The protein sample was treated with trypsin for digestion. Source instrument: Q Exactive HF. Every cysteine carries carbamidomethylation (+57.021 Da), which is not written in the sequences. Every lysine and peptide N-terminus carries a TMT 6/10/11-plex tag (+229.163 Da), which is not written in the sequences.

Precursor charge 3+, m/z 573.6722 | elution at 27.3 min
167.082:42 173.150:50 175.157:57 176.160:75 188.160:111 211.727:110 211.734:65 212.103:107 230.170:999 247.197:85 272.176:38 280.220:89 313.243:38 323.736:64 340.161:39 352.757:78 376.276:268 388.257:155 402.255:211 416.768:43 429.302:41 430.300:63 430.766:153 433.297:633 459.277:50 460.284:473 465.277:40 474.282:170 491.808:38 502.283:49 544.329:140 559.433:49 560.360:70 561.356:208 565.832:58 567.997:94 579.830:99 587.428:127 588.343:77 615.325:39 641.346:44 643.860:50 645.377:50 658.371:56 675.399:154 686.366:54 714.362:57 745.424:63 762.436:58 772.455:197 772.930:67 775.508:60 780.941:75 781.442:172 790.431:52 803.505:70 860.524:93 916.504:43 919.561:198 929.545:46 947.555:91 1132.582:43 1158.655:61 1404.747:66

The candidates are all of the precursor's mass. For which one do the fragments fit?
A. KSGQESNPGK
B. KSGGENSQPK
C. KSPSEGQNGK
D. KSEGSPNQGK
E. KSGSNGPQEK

Answer: D (KSEGSPNQGK).

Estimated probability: 99%
Annotated peaks:
m/z 212.103: internal PN
m/z 230.170: intact tag
m/z 340.161: internal PNQ
m/z 376.276: y1
m/z 402.255: b3^2+
m/z 430.766: b4^2+
m/z 433.297: y2
m/z 465.277: b5-H2O^2+
m/z 474.282: b5^2+
m/z 544.329: y3-NH3
m/z 559.433: a1
m/z 561.356: y3
m/z 567.997: parent-NH3^3+
m/z 579.830: b7^2+
m/z 587.428: b1
m/z 643.860: b8^2+
m/z 658.371: y4-NH3
m/z 675.399: y4
m/z 772.455: y5
m/z 775.508: a3
m/z 803.505: b3
m/z 860.524: b4
m/z 916.504: y7
m/z 919.561: a5
m/z 929.545: b5-H2O
m/z 947.555: b5
m/z 1132.582: y9
m/z 1158.655: b7